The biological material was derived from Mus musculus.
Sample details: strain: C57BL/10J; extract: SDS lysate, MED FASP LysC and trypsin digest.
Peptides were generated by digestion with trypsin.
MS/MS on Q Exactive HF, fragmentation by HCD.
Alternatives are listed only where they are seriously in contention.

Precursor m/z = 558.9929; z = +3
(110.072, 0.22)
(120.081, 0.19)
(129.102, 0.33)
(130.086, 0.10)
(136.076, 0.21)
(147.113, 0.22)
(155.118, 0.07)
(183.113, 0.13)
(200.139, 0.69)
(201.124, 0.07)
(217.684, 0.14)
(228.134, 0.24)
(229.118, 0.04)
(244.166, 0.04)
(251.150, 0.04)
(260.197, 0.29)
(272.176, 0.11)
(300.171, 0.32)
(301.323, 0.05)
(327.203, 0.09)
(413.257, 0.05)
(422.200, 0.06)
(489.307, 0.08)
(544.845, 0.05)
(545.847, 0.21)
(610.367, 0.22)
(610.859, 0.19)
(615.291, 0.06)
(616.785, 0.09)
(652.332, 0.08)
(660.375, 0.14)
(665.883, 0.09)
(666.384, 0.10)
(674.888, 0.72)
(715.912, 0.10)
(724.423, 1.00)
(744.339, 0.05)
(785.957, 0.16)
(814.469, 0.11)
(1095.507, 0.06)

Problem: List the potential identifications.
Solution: NLVEELPQPRRVPK, probability 99%

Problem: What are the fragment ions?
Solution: 147.113: y1+ | 244.166: y2+ | 489.307: y8++ | 545.847: y9++ | 610.367: y10++ | 674.888: y11++ | 724.423: y12++ | 228.134: b2+ | 327.203: b3+ | 129.102: y1-H2O+ | 130.086: y1-NH3+ | 665.883: y11-H2O++ | 715.912: y12-NH3++ | 200.139: a2+ | 201.124: internal VE-CO | 229.118: internal VE | 666.384: y11-H2O++ 13C

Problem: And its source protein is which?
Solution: Large ribosomal subunit protein uL13m (Mrpl13, Q9D1P0), residues 140 to 153.

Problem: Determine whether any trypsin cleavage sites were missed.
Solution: 2 missed, following R10 and R11.

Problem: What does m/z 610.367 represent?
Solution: At m/z 610.367 the ion is y10++, which denotes the last 10 residues (ELPQPRRVPK), charge 2+.

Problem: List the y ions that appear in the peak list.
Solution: y1, y2, y8, y9, y10, y11 and y12.